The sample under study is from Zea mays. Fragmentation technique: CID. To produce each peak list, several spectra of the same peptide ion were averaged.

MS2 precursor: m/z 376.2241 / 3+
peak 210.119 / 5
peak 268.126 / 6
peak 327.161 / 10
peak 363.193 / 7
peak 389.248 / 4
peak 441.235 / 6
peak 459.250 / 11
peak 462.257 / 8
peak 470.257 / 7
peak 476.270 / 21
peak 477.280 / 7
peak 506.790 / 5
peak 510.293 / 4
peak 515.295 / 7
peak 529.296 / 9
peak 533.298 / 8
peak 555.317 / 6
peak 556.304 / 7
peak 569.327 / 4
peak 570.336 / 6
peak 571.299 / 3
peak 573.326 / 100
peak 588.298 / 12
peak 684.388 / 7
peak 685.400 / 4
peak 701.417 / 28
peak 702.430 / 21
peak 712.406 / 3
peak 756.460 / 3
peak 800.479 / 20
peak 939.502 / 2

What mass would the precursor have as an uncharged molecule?
1125.650 Da = 3 × (m/z − 1.00728).

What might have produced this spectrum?
PTQVKPSTLR
Est. probability: 0.99

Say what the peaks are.
y3 = 389.248 | y4 = 476.270 | y5 = 573.326 | y6 = 701.417 | y7 = 800.479 | y9++ = 515.295 | b3 = 327.161 | y4-NH3 = 459.250 | y5-H2O = 555.317 | y5-NH3 = 556.304 | y6-NH3 = 684.388 | y9-NH3++ = 506.790 | y4 M+1 = 477.280 | y6-NH3 M+1 = 685.400 | y6 M+1 = 702.430

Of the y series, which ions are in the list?
y3, y4, y5, y6, y7 and y9.